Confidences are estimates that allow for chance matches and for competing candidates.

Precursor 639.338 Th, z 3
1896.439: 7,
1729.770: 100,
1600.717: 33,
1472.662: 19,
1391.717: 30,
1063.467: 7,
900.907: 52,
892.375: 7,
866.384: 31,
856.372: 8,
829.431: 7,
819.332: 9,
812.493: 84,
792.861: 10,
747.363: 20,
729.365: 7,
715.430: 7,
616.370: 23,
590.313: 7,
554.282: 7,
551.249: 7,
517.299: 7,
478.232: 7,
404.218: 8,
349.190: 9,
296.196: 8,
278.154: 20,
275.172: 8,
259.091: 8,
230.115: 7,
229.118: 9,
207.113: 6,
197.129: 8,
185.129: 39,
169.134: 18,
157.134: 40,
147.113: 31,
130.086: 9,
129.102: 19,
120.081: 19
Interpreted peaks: 147.113 y1+ +K, 275.172 y2+ +Q, 404.218 y3+ +E, 517.299 y4+ +I, 616.370 y5+ +V, 715.430 y6+ +V, 812.493 y7+ +P, 590.313 y16+++, 551.249 b5+, 747.363 b7+ +PV, 129.102 y1-H2O+, 130.086 y1-NH3+, 729.365 b7-H2O+, 207.113 a2+, 296.196 int. PVV, 554.282 int. PVVEE, 120.081 F immonium
What it could be:
#1 FSQTSPVVEEPVVIEQK (prob. 99%)
Chemical formula: C86H138N20O29 | Share of listed intensity explained: 37% | Protein match: Nesprin-1-like isoform X1 (LOC113497210, A0A7E5VVT2) | Residues: 13638-13654 | Species: Trichoplusia ni

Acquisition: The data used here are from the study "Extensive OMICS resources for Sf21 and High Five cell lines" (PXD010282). Species listed for the study: Spodoptera frugiperda and Trichoplusia ni. The sample: strain: High Five; material: cells; extract: tryptic peptides, high pH reversed-phase prefractionated; method: MaxQuant Andromeda peak list, HCD FTMS. Proteolysis: trypsin. The software merged each recognised isotope cluster into one peak at charge 1.